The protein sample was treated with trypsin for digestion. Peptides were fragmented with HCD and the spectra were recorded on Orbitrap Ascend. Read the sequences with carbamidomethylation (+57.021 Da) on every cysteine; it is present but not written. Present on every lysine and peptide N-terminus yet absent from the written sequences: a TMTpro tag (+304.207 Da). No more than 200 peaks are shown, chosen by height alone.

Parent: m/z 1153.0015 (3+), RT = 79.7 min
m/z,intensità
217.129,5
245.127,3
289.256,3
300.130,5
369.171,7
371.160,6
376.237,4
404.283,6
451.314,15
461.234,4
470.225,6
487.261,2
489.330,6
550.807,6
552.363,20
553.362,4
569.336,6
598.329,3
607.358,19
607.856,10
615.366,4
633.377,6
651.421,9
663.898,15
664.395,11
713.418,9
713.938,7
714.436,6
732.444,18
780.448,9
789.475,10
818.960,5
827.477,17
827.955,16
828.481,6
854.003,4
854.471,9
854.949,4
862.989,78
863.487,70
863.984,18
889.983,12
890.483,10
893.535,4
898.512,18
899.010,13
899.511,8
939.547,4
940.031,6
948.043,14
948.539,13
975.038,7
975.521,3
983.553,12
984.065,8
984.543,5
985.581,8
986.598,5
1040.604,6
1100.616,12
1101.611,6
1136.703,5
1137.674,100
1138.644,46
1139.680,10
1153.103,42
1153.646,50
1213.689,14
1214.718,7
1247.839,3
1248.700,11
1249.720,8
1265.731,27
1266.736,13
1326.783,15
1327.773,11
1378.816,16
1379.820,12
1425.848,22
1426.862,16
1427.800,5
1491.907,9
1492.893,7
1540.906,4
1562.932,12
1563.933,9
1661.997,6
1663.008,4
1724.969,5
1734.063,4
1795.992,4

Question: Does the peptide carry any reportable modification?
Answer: No, none to report.

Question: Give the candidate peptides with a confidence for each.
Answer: ALGSVGPVDLLVNNAAVALLQPFLEVTK, 99%

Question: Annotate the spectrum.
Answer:
y1: 451.314
y2: 552.363
y3: 651.421
y6: 1040.604
y7: 1137.674
y7++: 569.336
y8: 1265.731
y9: 1378.816
y10: 1491.907
y11: 1562.932
y12: 1661.997
b2: 489.330
b4: 633.377
b5: 732.444
b6: 789.475
b8: 985.581
b9: 1100.616
b10: 1213.689
b11: 1326.783
b12: 1425.848
b15: 1724.969
b16: 1795.992
y8-NH3: 1248.700
y14-H2O++: 893.535
b4-H2O: 615.366
int. PF-CO: 217.129
int. PF: 245.127
int. NNA: 300.130
int. GPVD: 369.171
y2 isotope: 553.362
b9 isotope: 1101.611
y8 isotope: 1266.736
y9 isotope: 1379.820
b12 isotope: 1426.862
y11 isotope: 1563.933
y12 isotope: 1663.008